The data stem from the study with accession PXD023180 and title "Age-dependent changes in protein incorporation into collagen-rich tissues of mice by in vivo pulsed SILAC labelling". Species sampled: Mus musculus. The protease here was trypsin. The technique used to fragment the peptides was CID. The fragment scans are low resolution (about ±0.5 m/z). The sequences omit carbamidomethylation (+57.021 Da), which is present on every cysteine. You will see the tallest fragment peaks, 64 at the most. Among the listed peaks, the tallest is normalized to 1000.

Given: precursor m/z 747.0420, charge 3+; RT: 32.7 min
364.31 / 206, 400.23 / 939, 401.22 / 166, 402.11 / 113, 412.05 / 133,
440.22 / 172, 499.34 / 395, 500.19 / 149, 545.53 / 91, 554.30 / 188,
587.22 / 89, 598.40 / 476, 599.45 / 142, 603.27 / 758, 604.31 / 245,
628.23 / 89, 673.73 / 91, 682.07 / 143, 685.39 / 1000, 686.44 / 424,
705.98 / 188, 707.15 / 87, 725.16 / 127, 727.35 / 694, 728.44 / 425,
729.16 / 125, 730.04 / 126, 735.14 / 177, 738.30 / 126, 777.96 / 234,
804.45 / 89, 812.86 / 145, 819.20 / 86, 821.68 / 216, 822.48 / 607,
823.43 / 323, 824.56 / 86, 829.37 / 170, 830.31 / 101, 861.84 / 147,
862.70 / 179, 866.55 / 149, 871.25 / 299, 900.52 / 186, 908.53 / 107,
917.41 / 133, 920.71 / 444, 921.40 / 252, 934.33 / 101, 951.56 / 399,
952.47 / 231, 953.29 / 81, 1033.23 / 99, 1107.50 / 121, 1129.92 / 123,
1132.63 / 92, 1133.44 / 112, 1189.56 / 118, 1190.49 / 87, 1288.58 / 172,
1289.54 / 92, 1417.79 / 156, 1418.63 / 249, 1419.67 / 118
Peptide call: RSPVYPESSEGVEHSVVPQR, firm, 99%
Theoretical neutral mass: 2238.1029 Da | Bonds covered: 11 of 19 | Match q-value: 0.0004 | Protein: Filaggrin family member 2 (Flg2, A0AAA9WWH7) | Location: 5235-5254 | Organism: Mus musculus
Fragment matches: y3 at 400.23 | y3 13C at 401.22 | b4 at 440.22 | y4 at 499.34 | y4 13C at 500.19 | y10²⁺ at 554.30 | y5 at 598.40 | y5 13C at 599.45 | b5 at 603.27 | b5 13C at 604.31 | y6 at 685.39 | y6 13C at 686.44 | y13²⁺ at 705.98 | b14²⁺ at 777.96 | y7-H2O at 804.45 | y15²⁺ at 819.20 | b15²⁺ at 821.68 | y7 at 822.48 | y7 13C at 823.43 | b7 at 829.37 | b7 13C at 830.31 | b16²⁺ at 871.25 | y16²⁺ at 900.52 | b17²⁺ at 920.71 | y8 at 951.56 | y8 13C at 952.47 | b19²⁺ or y19-H2O²⁺ at 1033.23 | y10 at 1107.50 | b10 at 1132.63 | b11 at 1189.56 | b11 13C at 1190.49 | b12 at 1288.58 | b12 13C at 1289.54 | b13 at 1417.79